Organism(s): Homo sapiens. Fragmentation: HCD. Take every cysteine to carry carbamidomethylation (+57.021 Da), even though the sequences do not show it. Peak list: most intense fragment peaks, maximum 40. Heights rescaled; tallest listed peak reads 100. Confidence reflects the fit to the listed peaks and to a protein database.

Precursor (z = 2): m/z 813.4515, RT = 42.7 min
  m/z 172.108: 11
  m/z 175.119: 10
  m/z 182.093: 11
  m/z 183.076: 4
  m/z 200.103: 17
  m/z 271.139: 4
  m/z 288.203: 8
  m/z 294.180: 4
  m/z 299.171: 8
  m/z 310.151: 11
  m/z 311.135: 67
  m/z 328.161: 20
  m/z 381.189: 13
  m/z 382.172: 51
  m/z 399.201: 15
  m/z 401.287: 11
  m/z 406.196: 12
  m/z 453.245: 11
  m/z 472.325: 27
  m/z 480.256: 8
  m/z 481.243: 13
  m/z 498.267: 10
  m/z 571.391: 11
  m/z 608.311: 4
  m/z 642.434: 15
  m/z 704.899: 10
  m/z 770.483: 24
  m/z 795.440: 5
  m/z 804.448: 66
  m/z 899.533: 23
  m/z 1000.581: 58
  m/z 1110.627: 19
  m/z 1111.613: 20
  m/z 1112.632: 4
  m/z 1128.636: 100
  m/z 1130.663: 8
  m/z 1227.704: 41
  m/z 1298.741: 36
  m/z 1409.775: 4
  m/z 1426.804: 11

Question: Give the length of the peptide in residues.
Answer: The peptide has 15 residues.

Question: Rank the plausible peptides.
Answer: {"QAQAVQTEQAVALLR": 0.99}

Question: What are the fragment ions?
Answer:
y1	175.119
y2	288.203
y3	401.287
y4	472.325
y5	571.391
y6	642.434
y7	770.483
y8	899.533
y9	1000.581
y10	1128.636
y11	1227.704
y12	1298.741
y13	1426.804
b2	200.103
b3	328.161
b4	399.201
b5	498.267
y10-H2O	1110.627
y10-NH3	1111.613
y13-NH3	1409.775
y13-H2O++	704.899
b2-H2O	182.093
b2-NH3	183.076
b3-H2O	310.151
b3-NH3	311.135
b4-H2O	381.189
b4-NH3	382.172
b5-H2O	480.256
b5-NH3	481.243
b6-H2O	608.311
a2	172.108
precursor-H2O++	804.448
int AQA	271.139
int QAV	299.171

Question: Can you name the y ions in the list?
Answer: y1, y2, y3, y4, y5, y6, y7, y8, y9, y10, y11, y12 and y13.

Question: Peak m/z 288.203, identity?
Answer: m/z 288.203 is y2: the last 2 residues (LR), charge 1+.

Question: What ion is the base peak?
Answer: The ion at m/z 1128.636 is y10, corresponding to the last 10 residues (QTEQAVALLR), charge 1+.